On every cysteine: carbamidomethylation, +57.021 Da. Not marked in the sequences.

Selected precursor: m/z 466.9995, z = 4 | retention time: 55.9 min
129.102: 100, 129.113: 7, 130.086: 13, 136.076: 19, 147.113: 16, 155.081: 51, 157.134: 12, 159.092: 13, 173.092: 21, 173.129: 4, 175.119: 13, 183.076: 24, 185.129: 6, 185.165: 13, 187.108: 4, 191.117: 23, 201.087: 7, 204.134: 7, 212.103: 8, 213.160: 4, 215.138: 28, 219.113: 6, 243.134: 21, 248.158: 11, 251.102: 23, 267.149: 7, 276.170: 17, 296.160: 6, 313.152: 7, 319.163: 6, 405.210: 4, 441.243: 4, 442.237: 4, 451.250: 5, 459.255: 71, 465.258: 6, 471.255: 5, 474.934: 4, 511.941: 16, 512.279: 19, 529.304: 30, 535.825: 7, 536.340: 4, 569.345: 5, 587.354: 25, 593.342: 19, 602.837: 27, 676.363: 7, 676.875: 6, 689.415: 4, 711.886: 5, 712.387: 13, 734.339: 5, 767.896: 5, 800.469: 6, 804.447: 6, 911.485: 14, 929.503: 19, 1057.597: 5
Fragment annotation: 129.102 = y1-H2O | 459.255 = y4 | 529.304 = y9^2 | 602.837 = y10^2 | 587.354 = y5 | 183.076 = b2-H2O | 173.092 = a2 | 929.503 = y8 | 147.113 = y1 | 911.485 = y8-H2O | 130.086 = y1-NH3 | 248.158 = y2 | 313.152 = internal-PNT | 676.363 = y11^2 | 201.087 = b2 | 465.258 = y8^2 | 800.469 = y7 | 296.160 = b3-H2O | 1057.597 = y9 | 711.886 = y12^2 | 471.255 = internal-KENV | 451.250 = y11^3 | 569.345 = y5-H2O | 767.896 = y13-NH3^2 | 441.243 = y4-H2O | 405.210 = internal-FKE | 474.934 = y12^3
Rank 1: EALEAFFKENVKPNTK (high, 99%)
Precursor error: -2.2 ppm | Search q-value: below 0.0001 | Order not shown by the fragments: E1-A2, L3-E4, N10-V11, P13-N14

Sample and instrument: In terms of species, the sample is from Streptococcus mutans serotype C. Sample conditions: material: cytoplasmic membrane; medium: Terleckyj defined medium; genotype: srtA deletion. Proteins were proteolysed with trypsin. The mass spectrometer was Q Exactive HF.